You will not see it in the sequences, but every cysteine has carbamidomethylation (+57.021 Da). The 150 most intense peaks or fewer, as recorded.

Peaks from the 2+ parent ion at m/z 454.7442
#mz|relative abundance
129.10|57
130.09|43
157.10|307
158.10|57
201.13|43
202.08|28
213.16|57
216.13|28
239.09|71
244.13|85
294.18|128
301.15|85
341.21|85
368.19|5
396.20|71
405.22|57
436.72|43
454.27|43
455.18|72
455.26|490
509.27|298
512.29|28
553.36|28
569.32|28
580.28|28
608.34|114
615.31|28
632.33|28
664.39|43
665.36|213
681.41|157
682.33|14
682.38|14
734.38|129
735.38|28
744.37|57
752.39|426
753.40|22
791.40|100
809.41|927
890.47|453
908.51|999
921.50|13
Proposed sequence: VGSGVSQFK
Certainty: firm, 99%
Error: -2.7 ppm
Explained intensity: 52%
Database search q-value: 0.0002
Observed mass: 907.474 Da
Order not fixed by the main ion series: S6-Q7, F8-K9
Annotated peaks: {"129.10": "a_2", "157.10": "b_2", "158.10": "b_2 M+1", "202.08": "int. GSG", "216.13": "a_3", "244.13": "b_3", "294.18": "y_2", "301.15": "b_4", "396.20": "y_8-H2O^2", "509.27": "y_4", "608.34": "y_5", "615.31": "b_7", "665.36": "y_6", "734.38": "y_7-H2O", "735.38": "y_7-H2O M+1", "744.37": "b_8-H2O", "752.39": "y_7", "791.40": "y_8-H2O", "809.41": "y_8"}

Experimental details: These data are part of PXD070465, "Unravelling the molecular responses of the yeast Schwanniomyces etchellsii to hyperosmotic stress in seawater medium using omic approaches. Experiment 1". The sample: organism: Schwanniomyces etchellsii; strain: CECT 11406; material: yeast cells. enzyme=trypsin. The mass spectrometer was TripleTOF 6600+.